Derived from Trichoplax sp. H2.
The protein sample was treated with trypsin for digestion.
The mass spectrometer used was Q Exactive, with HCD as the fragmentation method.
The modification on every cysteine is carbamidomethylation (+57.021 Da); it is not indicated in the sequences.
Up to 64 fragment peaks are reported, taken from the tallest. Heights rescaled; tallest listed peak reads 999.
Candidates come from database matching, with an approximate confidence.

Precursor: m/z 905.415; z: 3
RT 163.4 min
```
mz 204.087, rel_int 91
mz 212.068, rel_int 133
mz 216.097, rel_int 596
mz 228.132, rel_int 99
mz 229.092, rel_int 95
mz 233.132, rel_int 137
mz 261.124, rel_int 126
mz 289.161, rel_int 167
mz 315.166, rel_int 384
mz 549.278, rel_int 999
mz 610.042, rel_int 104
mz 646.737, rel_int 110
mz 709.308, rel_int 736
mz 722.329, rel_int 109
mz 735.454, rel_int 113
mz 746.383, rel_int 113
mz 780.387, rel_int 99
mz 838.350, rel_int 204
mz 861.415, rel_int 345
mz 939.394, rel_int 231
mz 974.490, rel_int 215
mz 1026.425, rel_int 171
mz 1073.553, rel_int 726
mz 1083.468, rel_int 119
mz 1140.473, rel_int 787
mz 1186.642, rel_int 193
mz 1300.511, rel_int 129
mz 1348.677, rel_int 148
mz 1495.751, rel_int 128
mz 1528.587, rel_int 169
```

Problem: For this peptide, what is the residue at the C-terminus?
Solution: It is arginine (R).

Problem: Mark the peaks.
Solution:
y2+ +NR	289.161
y4+ +PY	549.278
y5+ +C	709.308
y6+ +E	838.350
y7+ +T	939.394
y8+ +S	1026.425
y10+ +GG	1140.473
y11+ +C	1300.511
y13+ +NN	1528.587
b6+	746.383
b7+ +D	861.415
b8+ +L	974.490
b9+ +V	1073.553
b10+ +I	1186.642
int(IN)	228.132
int(NN)	229.092
int(PY)	261.124

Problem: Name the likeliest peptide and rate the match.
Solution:
1. VKFENQDLVINNCGGSTECPYNR | 0.99

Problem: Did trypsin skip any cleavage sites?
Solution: The peptide has 1, after K2.